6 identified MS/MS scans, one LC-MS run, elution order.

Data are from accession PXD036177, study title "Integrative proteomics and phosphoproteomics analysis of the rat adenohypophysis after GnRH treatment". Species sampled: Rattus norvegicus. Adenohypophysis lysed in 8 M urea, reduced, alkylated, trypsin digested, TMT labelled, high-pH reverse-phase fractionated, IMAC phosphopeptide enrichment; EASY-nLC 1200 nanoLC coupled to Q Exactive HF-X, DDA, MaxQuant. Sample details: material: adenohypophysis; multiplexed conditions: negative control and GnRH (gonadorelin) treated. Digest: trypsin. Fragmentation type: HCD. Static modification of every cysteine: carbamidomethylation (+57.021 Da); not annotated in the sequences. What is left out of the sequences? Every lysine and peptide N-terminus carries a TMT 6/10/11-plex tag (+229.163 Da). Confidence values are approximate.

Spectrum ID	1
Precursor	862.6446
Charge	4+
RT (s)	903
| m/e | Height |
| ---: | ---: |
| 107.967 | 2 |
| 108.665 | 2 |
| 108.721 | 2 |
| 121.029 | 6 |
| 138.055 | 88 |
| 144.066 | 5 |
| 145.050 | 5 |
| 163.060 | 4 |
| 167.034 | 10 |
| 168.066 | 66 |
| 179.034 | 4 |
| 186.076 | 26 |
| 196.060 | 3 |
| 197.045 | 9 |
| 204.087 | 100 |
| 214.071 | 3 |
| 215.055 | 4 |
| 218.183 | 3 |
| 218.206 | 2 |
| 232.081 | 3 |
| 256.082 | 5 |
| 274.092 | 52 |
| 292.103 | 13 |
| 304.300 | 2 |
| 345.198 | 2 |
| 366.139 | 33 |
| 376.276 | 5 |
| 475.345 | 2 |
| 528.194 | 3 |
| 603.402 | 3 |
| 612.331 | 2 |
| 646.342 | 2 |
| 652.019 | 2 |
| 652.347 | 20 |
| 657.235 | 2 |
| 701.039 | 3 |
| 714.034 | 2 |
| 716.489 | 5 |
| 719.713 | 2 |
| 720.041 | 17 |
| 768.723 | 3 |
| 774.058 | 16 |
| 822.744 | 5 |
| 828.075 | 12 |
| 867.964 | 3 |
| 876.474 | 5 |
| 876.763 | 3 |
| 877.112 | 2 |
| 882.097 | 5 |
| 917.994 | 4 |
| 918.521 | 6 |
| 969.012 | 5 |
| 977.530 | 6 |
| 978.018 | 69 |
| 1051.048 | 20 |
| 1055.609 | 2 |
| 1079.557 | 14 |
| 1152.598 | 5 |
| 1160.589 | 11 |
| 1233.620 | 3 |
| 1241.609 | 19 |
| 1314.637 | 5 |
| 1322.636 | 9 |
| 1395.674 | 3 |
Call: DN[Glycan:HexNAc3Hex4Fuc1NeuAc1]HTHSDIQVK as its M+1 isotope
How sure: 90%
Ions assigned: HexNAc fragment oxonium 138.055 | HexNAc fragment oxonium 144.066 | HexNAc-2H2O oxonium 168.066 | HexNAc-H2O oxonium 186.076 | HexNAc oxonium 204.087 | NeuAc-H2O oxonium 274.092 | NeuAc oxonium 292.103 | b1 345.198 | HexHexNAc oxonium 366.139 | y1 376.276 | y2 475.345 | Hex2HexNAc oxonium 528.194 | y3 603.402 | Y1^3+ 652.347 | HexHexNAcNeuAc oxonium 657.235 | Y1+Fuc^3+ 701.039 | y4 716.489 | Y2^3+ 720.041 | Y2+Fuc^3+ 768.723 | Y3^3+ 774.058 | Y4^3+ 828.075 | Y0^2+ 876.474 | Y5^3+ 882.097 | Y1^2+ 978.018 | Y1+Fuc^2+ 1051.048 | y7 1055.609 | Y2^2+ 1079.557 | Y3^2+ 1160.589 | Y4^2+ 1241.609 | Y5^2+ 1322.636

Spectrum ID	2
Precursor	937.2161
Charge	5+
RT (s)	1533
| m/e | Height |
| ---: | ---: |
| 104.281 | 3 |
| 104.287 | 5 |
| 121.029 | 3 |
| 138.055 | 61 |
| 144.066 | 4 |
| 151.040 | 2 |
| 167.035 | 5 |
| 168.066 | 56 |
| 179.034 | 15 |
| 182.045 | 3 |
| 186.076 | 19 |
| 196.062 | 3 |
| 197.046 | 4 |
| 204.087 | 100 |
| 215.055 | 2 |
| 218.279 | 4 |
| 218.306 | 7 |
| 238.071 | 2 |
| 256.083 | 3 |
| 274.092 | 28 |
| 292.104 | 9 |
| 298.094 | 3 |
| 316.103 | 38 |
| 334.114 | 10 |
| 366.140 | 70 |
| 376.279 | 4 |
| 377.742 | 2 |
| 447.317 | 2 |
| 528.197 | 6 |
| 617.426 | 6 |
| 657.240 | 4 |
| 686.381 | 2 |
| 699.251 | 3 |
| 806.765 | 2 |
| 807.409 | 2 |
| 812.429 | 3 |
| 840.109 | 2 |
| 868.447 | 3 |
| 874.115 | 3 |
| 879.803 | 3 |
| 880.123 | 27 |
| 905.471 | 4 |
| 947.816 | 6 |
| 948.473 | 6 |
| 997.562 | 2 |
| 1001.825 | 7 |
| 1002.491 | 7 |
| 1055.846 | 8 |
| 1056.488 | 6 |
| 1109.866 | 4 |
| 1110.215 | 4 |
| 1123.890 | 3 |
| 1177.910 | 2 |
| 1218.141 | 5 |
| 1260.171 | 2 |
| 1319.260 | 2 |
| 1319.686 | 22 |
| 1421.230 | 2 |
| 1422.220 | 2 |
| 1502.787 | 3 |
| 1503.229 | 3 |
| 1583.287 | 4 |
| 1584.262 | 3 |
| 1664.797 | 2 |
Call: AQEAGYTN[Glycan:HexNAc5Hex4NeuAc2]ATTTDQHGLAK as its M+1 isotope
How sure: 90%
Ions assigned: HexNAc fragment oxonium 138.055 | HexNAc fragment oxonium 144.066 | HexNAc-2H2O oxonium 168.066 | HexNAc-H2O oxonium 186.076 | HexNAc oxonium 204.087 | NeuAc-H2O oxonium 274.092 | NeuAc oxonium 292.104 | HexHexNAc oxonium 366.140 | y1 376.279 | y5^2+ 377.742 | y2 447.317 | Hex2HexNAc oxonium 528.197 | y4 617.426 | HexHexNAcNeuAc oxonium 657.240 | b5 686.381 | Y0^3+ 812.429 | Y1^3+ 880.123 | Y2^3+ 947.816 | y7 997.562 | Y3^3+ 1001.825 | Y4^3+ 1055.846 | Y5^3+ 1109.866 | Y0^2+ 1218.141 | Y1^2+ 1319.686 | Y2^2+ 1421.230 | Y4^2+ 1583.287

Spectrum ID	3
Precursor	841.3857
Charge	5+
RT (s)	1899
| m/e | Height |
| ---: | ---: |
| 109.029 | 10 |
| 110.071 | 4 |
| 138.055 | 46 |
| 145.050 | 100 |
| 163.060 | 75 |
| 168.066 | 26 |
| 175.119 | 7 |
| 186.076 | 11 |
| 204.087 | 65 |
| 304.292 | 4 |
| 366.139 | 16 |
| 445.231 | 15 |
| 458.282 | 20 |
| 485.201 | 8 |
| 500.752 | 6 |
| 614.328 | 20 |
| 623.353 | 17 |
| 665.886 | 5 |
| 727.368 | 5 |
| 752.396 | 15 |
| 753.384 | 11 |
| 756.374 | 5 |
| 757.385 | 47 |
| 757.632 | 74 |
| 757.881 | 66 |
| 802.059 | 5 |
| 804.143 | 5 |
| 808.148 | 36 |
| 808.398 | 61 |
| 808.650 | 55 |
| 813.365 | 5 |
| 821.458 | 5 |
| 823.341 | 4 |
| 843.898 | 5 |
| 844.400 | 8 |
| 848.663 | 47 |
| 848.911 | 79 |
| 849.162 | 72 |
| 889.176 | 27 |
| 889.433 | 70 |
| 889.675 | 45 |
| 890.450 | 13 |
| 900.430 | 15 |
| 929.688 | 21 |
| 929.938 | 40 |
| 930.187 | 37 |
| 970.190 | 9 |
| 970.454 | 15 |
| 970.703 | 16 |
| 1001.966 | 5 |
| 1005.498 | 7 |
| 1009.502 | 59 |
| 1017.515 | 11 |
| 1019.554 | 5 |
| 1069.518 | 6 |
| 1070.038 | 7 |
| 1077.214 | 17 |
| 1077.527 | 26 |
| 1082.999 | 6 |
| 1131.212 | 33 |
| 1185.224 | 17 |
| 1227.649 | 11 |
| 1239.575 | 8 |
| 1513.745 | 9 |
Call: LDCRHEN[Glycan:HexNAc2Hex6]NTNLPIQHEFSLTR as its M+1 isotope
How sure: 90%
Ions assigned: Imm-H 110.071 | HexNAc fragment oxonium 138.055 | HexNAc-2H2O oxonium 168.066 | y1 175.119 | HexNAc-H2O oxonium 186.076 | HexNAc oxonium 204.087 | HexHexNAc oxonium 366.139 | y7^2+ 445.231 | b2 458.282 | y8-NH3^2+ 500.752 | y10^2+ 614.328 | y5 623.353 | y6 752.396 | b4-NH3 757.385 | Y2^4+ 808.148 | Y2^4+ 13C 808.398 | Y2^4+ 13C2 808.650 | Y3^4+ 848.663 | Y3^4+ 13C 848.911 | Y3^4+ 13C2 849.162 | Y4^4+ 889.176 | Y4^4+ 13C 889.433 | Y5^4+ 929.688 | Y5^4+ 13C 929.938 | Y5^4+ 13C2 930.187 | Y1^3+ 1009.502 | y8 1017.515 | Y3^3+ 1131.212 | Y4^3+ 1185.224 | y10 1227.649 | Y1^2+ 1513.745

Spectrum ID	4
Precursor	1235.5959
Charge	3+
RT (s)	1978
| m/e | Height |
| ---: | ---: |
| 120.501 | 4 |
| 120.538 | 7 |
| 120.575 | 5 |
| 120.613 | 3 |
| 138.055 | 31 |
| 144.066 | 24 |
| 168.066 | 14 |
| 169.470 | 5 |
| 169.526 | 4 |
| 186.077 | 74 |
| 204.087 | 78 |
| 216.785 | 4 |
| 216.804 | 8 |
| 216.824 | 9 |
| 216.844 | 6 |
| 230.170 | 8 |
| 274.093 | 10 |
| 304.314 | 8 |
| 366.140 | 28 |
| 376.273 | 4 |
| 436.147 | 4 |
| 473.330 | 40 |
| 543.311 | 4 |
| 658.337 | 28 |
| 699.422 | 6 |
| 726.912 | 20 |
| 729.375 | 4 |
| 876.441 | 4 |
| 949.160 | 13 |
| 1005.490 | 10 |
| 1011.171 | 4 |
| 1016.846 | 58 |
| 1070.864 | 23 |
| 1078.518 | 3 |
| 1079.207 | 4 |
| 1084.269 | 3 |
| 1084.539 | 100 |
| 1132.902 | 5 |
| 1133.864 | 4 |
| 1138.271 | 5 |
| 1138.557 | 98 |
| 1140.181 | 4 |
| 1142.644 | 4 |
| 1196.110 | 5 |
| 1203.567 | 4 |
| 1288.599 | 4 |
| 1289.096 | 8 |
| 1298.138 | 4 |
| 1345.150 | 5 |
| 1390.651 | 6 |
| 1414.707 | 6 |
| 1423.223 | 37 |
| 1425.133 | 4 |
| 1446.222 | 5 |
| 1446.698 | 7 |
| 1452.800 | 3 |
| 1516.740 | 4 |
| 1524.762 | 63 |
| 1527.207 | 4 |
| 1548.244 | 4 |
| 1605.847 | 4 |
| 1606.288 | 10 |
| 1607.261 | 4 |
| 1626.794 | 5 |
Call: GQQDAFEGTTEGPRPQAFPEPK plus O-linked sugar of composition HexNAc2Hex1NeuAc1 (+859.307 Da), site not determined
How sure: 90%
Ions assigned: HexNAc fragment oxonium 138.055 | HexNAc fragment oxonium 144.066 | HexNAc-2H2O oxonium 168.066 | HexNAc-H2O oxonium 186.077 | HexNAc oxonium 204.087 | cleaved tag 230.170 | NeuAc-H2O oxonium 274.093 | HexHexNAc oxonium 366.140 | y1 376.273 | y2 473.330 | b3 543.311 | b4 658.337 | y4 699.422 | y11^2+ 726.912 | b5 729.375 | b6 876.441 | Y0^3+ 949.160 | b7 1005.490 | Y1^3+ 1016.846 | y8 1142.644 | Y0^2+ 1423.223 | y11 1452.800 | Y1^2+ 1524.762

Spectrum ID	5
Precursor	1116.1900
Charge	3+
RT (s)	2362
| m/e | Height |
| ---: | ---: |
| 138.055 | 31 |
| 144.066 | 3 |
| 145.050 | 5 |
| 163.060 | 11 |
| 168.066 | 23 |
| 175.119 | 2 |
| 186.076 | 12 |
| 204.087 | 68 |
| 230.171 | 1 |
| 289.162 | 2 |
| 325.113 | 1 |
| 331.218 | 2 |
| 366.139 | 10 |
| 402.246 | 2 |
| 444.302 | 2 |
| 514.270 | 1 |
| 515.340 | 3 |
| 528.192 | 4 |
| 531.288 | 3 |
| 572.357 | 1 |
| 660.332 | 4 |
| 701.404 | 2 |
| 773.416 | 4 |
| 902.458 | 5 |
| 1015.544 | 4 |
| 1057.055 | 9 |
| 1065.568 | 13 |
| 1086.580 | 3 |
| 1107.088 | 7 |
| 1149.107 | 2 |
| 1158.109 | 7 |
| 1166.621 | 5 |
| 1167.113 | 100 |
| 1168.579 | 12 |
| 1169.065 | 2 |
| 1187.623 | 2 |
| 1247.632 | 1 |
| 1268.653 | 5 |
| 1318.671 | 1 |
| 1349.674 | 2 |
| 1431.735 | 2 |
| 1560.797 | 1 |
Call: TLAGEN[Glycan:HexNAc2Hex5]QTALEIEELNR
How sure: 90%
Ions assigned: HexNAc fragment oxonium 138.055 | HexNAc fragment oxonium 144.066 | HexNAc-2H2O oxonium 168.066 | y1 175.119 | HexNAc-H2O oxonium 186.076 | HexNAc oxonium 204.087 | cleaved tag 230.171 | y2 289.162 | b1 331.218 | HexHexNAc oxonium 366.139 | y3 402.246 | b2 444.302 | b3 515.340 | Hex2HexNAc oxonium 528.192 | y4 531.288 | b4 572.357 | y5 660.332 | b5 701.404 | y6 773.416 | y7 902.458 | y8 1015.544 | Y0^2+ 1065.568 | y9 1086.580 | Y1^2+ 1167.113 | y10 1187.623 | Y2^2+ 1268.653 | Y3^2+ 1349.674

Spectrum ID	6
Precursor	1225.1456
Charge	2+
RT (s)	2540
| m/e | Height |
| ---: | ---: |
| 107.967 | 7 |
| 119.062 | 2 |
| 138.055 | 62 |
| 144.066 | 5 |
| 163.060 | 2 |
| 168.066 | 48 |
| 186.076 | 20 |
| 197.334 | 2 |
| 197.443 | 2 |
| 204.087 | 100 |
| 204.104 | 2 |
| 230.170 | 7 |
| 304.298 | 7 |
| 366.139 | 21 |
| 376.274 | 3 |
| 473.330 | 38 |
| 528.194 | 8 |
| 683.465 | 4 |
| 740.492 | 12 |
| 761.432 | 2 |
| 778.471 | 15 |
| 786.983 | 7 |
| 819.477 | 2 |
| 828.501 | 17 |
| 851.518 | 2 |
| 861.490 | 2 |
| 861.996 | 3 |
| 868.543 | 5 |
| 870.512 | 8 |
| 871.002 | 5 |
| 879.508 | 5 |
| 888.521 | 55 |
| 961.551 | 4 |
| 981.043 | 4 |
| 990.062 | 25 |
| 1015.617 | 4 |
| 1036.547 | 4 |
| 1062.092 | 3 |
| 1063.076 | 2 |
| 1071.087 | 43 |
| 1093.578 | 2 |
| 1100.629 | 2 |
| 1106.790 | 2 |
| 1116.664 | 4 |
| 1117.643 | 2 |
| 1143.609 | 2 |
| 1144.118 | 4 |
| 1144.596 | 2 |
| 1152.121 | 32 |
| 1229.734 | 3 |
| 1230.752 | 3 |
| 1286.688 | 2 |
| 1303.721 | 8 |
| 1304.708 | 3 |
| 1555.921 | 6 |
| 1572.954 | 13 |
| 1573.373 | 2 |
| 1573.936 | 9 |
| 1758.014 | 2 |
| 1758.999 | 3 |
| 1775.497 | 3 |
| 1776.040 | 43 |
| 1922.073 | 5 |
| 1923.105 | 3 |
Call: N[Glycan:HexNAc2Hex2Fuc1]LTFQGPLPK
How sure: 90%
Ions assigned: HexNAc fragment oxonium 138.055 | HexNAc fragment oxonium 144.066 | HexNAc-2H2O oxonium 168.066 | HexNAc-H2O oxonium 186.076 | HexNAc oxonium 204.087 | cleaved tag 230.170 | HexHexNAc oxonium 366.139 | y1 376.274 | y2 473.330 | Hex2HexNAc oxonium 528.194 | y4 683.465 | y5 740.492 | Y0^2+ 786.983 | y6-NH3 851.518 | y6 868.543 | Y1^2+ 888.521 | Y1+Fuc^2+ 961.551 | Y2^2+ 990.062 | y7 1015.617 | Y2+Fuc^2+ 1063.076 | Y3^2+ 1071.087 | b8 1100.629 | y8 1116.664 | Y4^2+ 1152.121 | y9 1229.734 | Y0 1572.954 | Y1 1776.040 | Y1+Fuc 1922.073